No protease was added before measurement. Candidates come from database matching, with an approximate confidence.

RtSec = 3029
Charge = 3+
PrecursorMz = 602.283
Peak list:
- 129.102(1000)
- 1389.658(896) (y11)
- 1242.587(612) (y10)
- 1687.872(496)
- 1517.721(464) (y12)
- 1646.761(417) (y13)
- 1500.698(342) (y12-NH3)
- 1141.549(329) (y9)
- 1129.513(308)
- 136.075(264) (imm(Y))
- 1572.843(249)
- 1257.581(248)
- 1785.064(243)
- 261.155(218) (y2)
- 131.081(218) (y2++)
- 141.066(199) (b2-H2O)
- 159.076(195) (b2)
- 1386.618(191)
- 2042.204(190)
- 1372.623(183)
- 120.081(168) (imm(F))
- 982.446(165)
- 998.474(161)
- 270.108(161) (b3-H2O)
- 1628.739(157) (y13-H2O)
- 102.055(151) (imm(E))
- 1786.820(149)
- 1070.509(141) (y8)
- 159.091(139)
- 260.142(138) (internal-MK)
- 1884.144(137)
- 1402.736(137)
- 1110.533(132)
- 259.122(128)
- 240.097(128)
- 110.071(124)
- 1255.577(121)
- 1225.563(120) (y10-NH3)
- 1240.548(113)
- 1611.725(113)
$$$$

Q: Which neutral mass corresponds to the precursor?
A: 1803.827 Da, which is the difference m/z − 1.00728 multiplied by 3.

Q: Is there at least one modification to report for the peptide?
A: No reportable modification.

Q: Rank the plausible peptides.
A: GTEQFTAMRDLYMKN (confidence 99%)